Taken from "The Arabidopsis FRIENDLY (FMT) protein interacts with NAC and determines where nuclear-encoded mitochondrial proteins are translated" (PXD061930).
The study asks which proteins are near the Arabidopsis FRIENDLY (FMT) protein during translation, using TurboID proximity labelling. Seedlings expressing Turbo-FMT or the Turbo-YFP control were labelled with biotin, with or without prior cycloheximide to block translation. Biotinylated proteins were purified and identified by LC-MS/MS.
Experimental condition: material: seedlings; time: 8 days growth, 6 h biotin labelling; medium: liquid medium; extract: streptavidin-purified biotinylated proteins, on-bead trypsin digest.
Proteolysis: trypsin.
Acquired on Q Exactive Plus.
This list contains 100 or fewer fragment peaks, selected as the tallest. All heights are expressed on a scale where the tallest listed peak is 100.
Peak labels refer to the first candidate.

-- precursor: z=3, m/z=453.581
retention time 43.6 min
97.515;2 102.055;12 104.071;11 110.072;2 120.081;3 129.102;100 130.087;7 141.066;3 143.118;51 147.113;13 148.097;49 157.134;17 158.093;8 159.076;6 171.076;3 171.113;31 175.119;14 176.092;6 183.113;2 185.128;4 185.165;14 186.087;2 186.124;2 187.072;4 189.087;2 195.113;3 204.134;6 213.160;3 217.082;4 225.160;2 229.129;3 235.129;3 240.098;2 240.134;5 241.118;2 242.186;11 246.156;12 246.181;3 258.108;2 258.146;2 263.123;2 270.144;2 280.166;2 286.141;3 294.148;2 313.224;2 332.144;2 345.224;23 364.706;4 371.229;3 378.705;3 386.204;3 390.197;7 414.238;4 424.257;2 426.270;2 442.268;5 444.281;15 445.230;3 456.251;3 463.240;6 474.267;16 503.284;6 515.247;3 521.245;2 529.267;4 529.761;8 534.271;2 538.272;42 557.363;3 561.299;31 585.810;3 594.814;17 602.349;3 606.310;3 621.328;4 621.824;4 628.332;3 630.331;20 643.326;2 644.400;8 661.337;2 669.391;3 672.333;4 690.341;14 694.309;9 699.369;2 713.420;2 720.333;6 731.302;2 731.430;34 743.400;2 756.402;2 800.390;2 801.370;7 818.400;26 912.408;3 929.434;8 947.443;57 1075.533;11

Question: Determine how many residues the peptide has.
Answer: Residue count: 12.

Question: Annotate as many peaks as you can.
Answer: y1+ +R (175.119) | y2+ +A (246.156) | y3+ +V (345.224) | y4+ +E (474.267) | y5+ +S (561.299) | y6+ +E (690.341) | y7+ +Q (818.400) | y8+ +E (947.443) | y9+ +K (1075.533) | y9++ (538.272) | y10++ +I (594.814) | y11++ +A (630.331) | b2+ +VA (171.113) | b6+ (669.391) | y1-NH3+ (158.093) | y2-NH3+ (229.129) | y4-H2O+ (456.251) | y6-H2O+ (672.333) | y7-H2O+ (800.390) | y7-NH3+ (801.370) | y8-H2O+ (929.434) | y9-H2O++ (529.267) | y9-NH3++ (529.761) | y10-H2O++ (585.810) | y11-H2O++ (621.328) | y11-NH3++ (621.824) | a2+ (143.118) | int(AI-CO) (157.134) | int(AI) (185.128) | int(ES-CO) (189.087) | int(ES) (217.082) | int(EQ-H2O) (240.098) | int(KE-H2O) (240.134) | int(IK) (242.186) | int(EQ) (258.108) | int(KE) (258.146) | int(AIK) (313.224) | int(IKE) (371.229) | int(KEQ) (386.204) | int(AIKE) (442.268) | int(KEQE) (515.247) | E immonium (102.055)

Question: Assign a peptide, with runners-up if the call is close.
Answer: VAIKEQESEVAR, confident